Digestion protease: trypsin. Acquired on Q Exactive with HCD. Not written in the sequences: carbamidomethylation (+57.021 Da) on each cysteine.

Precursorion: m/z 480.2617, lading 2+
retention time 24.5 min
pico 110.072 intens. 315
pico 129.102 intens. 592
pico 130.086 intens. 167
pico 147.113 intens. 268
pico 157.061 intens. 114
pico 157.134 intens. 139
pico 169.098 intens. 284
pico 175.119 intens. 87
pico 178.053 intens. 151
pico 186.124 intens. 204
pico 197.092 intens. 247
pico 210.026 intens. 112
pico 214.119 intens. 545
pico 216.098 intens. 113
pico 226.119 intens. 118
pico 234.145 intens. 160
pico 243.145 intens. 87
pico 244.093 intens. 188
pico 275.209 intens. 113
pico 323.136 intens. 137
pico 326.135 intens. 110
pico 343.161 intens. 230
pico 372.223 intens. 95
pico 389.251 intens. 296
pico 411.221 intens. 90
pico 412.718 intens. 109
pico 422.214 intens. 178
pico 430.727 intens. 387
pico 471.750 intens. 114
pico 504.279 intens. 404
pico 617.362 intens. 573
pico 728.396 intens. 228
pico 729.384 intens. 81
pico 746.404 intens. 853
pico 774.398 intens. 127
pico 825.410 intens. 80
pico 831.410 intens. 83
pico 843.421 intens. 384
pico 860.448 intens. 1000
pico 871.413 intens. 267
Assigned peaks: y1 +K (147.113), y2 +K (275.209), y3 +N (389.251), y4 +D (504.279), y5 +L (617.362), y6 +E (746.404), y7 +N (860.448), y7^2 (430.727), b2 +VN (214.119), b3 +E (343.161), y1-H2O (129.102), y1-NH3 (130.086), y3-NH3 (372.223), y6-H2O (728.396), y6-NH3 (729.384), y7-NH3 (843.421), y7-NH3^2 (422.214), b2-NH3 (197.092), b3-NH3 (326.135), a2 (186.124), parent-NH3^2 (471.750), int. NE-CO (216.098), int. NK (243.145), int. NE (244.093)
Best candidate: VNELDNKK
Certainty: secure
Formula: C40H70N12O15; Calculated monoisotopic mass: 958.5084 Da; Measured neutral mass: 958.509 Da; Stretches of unproven order: none